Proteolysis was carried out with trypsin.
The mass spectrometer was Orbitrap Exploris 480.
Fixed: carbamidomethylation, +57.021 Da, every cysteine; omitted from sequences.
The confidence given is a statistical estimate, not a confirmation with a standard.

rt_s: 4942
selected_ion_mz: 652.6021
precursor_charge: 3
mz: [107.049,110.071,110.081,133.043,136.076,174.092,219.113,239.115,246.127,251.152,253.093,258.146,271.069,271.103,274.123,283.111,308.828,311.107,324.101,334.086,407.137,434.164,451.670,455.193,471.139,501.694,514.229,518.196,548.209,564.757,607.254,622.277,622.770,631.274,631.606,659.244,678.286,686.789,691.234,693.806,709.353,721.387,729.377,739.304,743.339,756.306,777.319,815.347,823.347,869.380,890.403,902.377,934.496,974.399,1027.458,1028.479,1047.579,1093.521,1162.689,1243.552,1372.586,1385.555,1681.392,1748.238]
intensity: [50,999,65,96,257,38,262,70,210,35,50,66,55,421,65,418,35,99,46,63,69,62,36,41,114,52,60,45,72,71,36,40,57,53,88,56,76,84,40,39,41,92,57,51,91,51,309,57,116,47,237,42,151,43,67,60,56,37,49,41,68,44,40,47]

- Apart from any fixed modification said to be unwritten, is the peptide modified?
  Yes, the peptide carries oxidation on M1.

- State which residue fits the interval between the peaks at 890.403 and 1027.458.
  Gap: 137.055 | Match: histidine (H) | Residue mass: 137.059

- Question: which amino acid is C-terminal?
  D, that is, aspartate.

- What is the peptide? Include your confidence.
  {"M(+15.99)YCIEDTHLTQNYHD": 0.99}

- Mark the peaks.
  110.071 (H immonium) | 133.043 (C(cam) immonium) | 136.076 (Y immonium) | 239.115 (internal TH) | 246.127 (internal CI-CO) | 251.152 (internal HL) | 253.093 (y2-H2O) | 271.103 (y2) | 274.123 (internal CI) | 283.111 (a2) | 311.107 (b2) | 324.101 (internal YC) | 407.137 (b3-CH4SO) | 434.164 (y3) | 471.139 (b3) | 514.229 (y8++) | 548.209 (y4) | 564.757 (y9++) | 622.277 (y10++) | 659.244 (y5-NH3) | 678.286 (y11-NH3++) | 686.789 (y11++) | 743.339 (y12++) | 777.319 (y6) | 823.347 (y13++) | 890.403 (y7) | 1027.458 (y8) | 1243.552 (y10) | 1372.586 (y11)

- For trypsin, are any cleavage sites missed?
  None.

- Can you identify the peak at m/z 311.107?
  The identity of the m/z 311.107 peak is b2: the first 2 residues (MY), charge 1+.

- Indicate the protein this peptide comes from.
  Probable 2-methylcitrate dehydratase (PDH1, Q12428), residues 414 to 428.